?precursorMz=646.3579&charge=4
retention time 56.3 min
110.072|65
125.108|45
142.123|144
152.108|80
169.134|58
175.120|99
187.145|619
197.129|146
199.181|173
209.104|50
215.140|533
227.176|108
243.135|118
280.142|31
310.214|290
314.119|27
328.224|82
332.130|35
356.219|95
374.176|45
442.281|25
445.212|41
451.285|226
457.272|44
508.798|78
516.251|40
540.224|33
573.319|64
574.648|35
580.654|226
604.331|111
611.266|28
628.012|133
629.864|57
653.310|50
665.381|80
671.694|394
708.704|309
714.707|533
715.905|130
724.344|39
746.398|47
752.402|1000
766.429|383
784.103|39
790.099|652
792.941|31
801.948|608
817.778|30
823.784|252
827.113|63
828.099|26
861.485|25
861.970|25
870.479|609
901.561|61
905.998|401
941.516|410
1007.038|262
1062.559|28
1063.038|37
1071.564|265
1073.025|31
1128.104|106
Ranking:
1. LTILEMAAHATTAIEDATTALIRR (prob. 99%)
Mass error: +4.9 ppm
Cleavages seen: 17 of 23
From protein: Phosphate-specific transport system accessory protein PhoU (phoU, Q72D45)
Fragment matches:
mz,ion
175.12,y(1) +R
901.56,y(8)
451.29,y(8)++
508.80,y(9)++ +D
573.32,y(10)++ +E
629.86,y(11)++ +I
665.38,y(12)++ +A
715.91,y(13)++ +T
766.43,y(14)++ +T
801.95,y(15)++ +A
870.48,y(16)++ +H
580.65,y(16)+++
906.00,y(17)++ +A
604.33,y(17)+++
941.52,y(18)++ +A
628.01,y(18)+++
1007.04,y(19)++ +M
671.69,y(19)+++
1071.56,y(20)++ +E
714.71,y(20)+++
1128.10,y(21)++ +L
752.40,y(21)+++
790.10,y(22)+++ +I
823.78,y(23)+++ +T
215.14,b(2) +LT
328.22,b(3) +I
442.28,y(8)-H2O++
792.94,y(15)-H2O++
861.97,y(16)-NH3++
1062.56,y(20)-H2O++
1063.04,y(20)-NH3++
197.13,b(2)-H2O
310.21,b(3)-H2O
187.15,a(2)
199.18,int. IL-CO
209.10,int. AH
227.18,int. IL
243.14,int. LE
280.14,int. AAH
314.12,int. EMA-H2O
332.13,int. EMA
356.22,int. ILE
374.18,int. LEM
445.21,int. LEMA
110.07,imm H

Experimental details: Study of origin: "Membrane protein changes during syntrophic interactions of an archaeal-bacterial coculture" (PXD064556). The study's record names Nitratidesulfovibrio vulgaris str. Hildenborough and Methanococcus maripaludis S2. Experimental condition: material: whole cells; medium: CCMA medium, anaerobic, 37 °C; time: stationary phase. Proteolysis was carried out with trypsin. Data were collected with HCD fragmentation on Orbitrap Exploris 480.